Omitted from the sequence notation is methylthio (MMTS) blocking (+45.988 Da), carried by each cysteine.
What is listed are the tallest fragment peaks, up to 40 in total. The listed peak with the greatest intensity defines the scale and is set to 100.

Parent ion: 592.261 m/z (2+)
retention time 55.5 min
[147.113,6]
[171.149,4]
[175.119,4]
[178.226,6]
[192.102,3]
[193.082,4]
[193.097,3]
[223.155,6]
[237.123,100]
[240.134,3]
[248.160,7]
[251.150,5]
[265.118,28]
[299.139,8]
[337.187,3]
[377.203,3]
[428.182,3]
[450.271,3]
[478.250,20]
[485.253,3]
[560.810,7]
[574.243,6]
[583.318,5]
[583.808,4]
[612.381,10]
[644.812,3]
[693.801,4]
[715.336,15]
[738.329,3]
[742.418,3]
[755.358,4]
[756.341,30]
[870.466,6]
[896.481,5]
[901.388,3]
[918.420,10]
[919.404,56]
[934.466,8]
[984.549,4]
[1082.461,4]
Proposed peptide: TYYYN(deam)TETK [firm, 98%]
Chemical formula: C54H74N10O20
Calculated monoisotopic mass: 1182.5081 Da
Share of listed intensity explained: 64%
Bond coverage: 7 of 8
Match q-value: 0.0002
Protein match: Pre-mRNA-processing factor 40 homolog A (Prpf40a, Q9R1C7)
Position in protein: 156-164
Organism: Mus musculus
Order not shown by the fragments: Y4-N5
Interpreted peaks:
[147.113,6] y1
[171.149,4] n/a
[175.119,4] n/a
[178.226,6] n/a
[192.102,3] n/a
[193.082,4] n/a
[193.097,3] n/a
[223.155,6] n/a
[237.123,100] a2
[240.134,3] n/a
[248.160,7] y2
[251.150,5] n/a
[265.118,28] b2
[299.139,8] n/a
[337.187,3] n/a
[377.203,3] y3
[428.182,3] b3
[450.271,3] n/a
[478.250,20] y4
[485.253,3] n/a
[560.810,7] n/a
[574.243,6] n/a
[583.318,5] n/a
[583.808,4] n/a
[612.381,10] n/a
[644.812,3] n/a
[693.801,4] n/a
[715.336,15] n/a
[738.329,3] y6-H2O
[742.418,3] n/a
[755.358,4] n/a
[756.341,30] y6
[870.466,6] n/a
[896.481,5] n/a
[901.388,3] y7-H2O
[918.420,10] n/a
[919.404,56] y7
[934.466,8] n/a
[984.549,4] n/a
[1082.461,4] y8

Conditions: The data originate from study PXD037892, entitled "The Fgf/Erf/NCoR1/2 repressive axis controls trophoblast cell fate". The origin of the sample is Mus musculus. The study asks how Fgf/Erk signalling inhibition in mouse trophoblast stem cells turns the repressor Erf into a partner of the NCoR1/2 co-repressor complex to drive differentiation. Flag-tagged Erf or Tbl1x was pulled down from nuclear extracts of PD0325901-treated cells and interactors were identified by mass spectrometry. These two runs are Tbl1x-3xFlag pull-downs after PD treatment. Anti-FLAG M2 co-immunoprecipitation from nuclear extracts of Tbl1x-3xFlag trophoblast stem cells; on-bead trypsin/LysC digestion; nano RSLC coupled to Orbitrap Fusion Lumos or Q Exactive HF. Sample details: strain: TSGFP trophoblast stem cell line; material: trophoblast stem cells; genotype: Tbl1x-3xFlag overexpression; treatment: PD0325901; dose: 3 µM; extract: anti-FLAG co-immunoprecipitation of nuclear extract, on-bead digest; method: Orbitrap Fusion Lumos. The proteins were cleaved with trypsin. How were the ions fragmented? By HCD.